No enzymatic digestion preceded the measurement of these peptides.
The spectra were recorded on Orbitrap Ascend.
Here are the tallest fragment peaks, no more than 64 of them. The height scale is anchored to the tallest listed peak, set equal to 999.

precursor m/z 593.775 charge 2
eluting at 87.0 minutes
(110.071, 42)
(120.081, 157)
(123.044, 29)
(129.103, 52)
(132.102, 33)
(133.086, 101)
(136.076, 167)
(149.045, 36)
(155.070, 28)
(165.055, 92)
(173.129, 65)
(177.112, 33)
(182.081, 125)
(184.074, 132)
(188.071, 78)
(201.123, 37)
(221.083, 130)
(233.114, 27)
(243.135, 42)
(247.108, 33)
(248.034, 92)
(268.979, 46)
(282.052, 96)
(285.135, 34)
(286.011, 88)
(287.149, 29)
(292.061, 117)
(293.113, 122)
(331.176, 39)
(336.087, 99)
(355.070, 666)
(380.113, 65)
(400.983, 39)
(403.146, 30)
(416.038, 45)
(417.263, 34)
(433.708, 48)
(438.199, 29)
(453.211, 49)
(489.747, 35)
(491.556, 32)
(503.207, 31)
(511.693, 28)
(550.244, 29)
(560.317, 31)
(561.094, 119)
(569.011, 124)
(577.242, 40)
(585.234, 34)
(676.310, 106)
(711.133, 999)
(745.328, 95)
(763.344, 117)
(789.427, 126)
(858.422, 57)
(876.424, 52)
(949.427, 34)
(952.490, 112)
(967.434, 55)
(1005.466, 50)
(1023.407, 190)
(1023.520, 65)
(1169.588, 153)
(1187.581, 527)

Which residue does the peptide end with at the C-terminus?
Tyrosine (Y).

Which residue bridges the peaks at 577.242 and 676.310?
The gap comes to 99.068. The residue that fits is valine (V), residue mass 99.068.

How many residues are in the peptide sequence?
Length: 9 residues.

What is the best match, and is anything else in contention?
HFYEVSLEY
Match probability: 99%

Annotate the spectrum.
* 182.081 = y1
* 285.135 = b2
* 577.242 = b4
* 676.310 = b5
* 763.344 = b6
* 876.424 = b7
* 1005.466 = b8
* 293.113 = y2-H2O
* 745.328 = b6-H2O
* 858.422 = b7-H2O
* 110.071 = imm(H)
* 120.081 = imm(F)
* 136.076 = imm(Y)

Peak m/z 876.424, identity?
At m/z 876.424: b7, corresponding to the first 7 residues (HFYEVSL), charge 1+.

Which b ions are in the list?
b2, b4, b5, b6, b7 and b8.